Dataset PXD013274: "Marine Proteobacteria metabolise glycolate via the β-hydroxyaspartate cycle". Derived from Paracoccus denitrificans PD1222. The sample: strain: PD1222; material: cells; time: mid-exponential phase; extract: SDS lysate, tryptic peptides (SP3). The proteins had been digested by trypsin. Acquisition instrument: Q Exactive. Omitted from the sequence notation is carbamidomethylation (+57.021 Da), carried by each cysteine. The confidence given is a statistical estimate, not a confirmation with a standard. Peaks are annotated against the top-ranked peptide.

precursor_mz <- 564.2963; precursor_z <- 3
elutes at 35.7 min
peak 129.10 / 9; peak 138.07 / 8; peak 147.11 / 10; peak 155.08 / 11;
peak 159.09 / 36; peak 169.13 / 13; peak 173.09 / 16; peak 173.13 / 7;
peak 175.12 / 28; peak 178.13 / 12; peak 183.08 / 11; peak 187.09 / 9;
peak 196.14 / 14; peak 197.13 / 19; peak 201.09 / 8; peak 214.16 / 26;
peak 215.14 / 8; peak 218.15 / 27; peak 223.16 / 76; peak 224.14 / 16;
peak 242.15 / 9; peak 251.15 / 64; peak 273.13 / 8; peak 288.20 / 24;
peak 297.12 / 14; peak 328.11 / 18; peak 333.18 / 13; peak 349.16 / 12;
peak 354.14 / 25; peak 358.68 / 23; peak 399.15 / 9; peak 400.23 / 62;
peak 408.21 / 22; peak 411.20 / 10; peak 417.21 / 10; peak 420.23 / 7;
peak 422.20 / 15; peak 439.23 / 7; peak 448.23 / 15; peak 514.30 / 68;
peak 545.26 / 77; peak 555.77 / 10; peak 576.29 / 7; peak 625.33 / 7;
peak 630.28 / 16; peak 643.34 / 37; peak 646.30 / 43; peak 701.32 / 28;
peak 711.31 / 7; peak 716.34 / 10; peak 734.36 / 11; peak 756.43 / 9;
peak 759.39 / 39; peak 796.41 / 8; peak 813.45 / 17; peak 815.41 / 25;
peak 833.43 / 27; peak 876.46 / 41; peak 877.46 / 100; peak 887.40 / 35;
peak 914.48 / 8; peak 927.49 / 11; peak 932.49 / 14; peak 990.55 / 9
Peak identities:
ion	m/z
y1-H2O	129.10
y1	147.11
a2	169.13
b2	197.13
y2	218.15
y5++	273.13
internal-PDD	328.11
y3	333.18
internal-PGGH	349.16
internal-PDDA	399.15
b10-H2O++	408.21
b10++	417.21
a5	420.23
b5	448.23
y5	545.26
y6	646.30
y7	759.39
y17++	796.41
b10-H2O	815.41
b10	833.43
b11-H2O	914.48
b11	932.49
Rank 1: VPGGHVGAGTVLTPDDAK
Estimated probability: 99%
Mods: none
Chemical formula: C73H119N21O25
Bonds covered: 10 of 17
Species: Paracoccus denitrificans
Measured neutral mass: 1689.867 Da
Order not shown by the fragments: G3-H5, V6-T10, P14-D15
Likely also present: EANGLEPEIR, 2+, precursor 564.29. Ions: y1 175.12, b2 201.09, y2 288.20, y4 514.30, y5 643.34, y6 756.43, y7 813.45, y8 927.49